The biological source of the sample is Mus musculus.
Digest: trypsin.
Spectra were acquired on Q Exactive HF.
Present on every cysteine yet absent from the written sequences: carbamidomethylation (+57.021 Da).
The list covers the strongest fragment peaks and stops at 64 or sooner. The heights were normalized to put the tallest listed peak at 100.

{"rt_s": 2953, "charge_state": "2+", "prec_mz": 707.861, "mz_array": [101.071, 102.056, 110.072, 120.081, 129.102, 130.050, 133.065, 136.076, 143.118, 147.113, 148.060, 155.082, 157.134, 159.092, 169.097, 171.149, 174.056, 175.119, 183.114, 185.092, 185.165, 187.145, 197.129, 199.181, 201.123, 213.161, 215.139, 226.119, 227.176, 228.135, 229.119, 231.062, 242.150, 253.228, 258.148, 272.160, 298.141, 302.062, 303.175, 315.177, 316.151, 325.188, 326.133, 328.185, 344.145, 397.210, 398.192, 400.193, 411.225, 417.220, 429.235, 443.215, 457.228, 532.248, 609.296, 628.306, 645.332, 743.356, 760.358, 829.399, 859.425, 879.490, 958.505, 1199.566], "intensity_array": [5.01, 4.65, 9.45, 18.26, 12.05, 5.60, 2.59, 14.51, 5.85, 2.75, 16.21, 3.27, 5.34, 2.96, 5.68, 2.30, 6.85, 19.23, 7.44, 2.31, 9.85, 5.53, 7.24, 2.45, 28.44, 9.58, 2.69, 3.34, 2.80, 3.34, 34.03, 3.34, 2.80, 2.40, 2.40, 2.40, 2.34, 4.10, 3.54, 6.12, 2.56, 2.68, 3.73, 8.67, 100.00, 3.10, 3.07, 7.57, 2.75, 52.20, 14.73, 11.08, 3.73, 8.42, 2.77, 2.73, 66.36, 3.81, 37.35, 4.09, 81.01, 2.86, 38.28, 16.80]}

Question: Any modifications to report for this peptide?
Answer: No, none.

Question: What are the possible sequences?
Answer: LDDLVVDLDNQR (almost certain, 99%)

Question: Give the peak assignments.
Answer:
344.145 → b3
859.425 → y7
645.332 → y5
417.220 → y3
958.505 → y8
760.358 → y6
229.119 → b2
201.123 → a2
175.119 → y1
429.235 → a4
443.215 → int(DDLV)
185.165 → int(LV-CO)
213.161 → int(LV)
328.185 → int(DLV)
532.248 → y4
400.193 → y3-NH3
101.071 → Imm-Q
326.133 → b3-H2O
457.228 → b4
303.175 → y2
231.062 → int(DD)
628.306 → y5-NH3
316.151 → a3

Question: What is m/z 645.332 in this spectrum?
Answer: m/z 645.332: y5, the last 5 residues (LDNQR), charge 1+.

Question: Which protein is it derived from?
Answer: Myosin-11 (Myh11, O08638), residues 1429 to 1440.

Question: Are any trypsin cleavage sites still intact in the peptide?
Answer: It has none.

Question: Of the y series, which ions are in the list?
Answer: y1, y2, y3, y4, y5, y6, y7 and y8.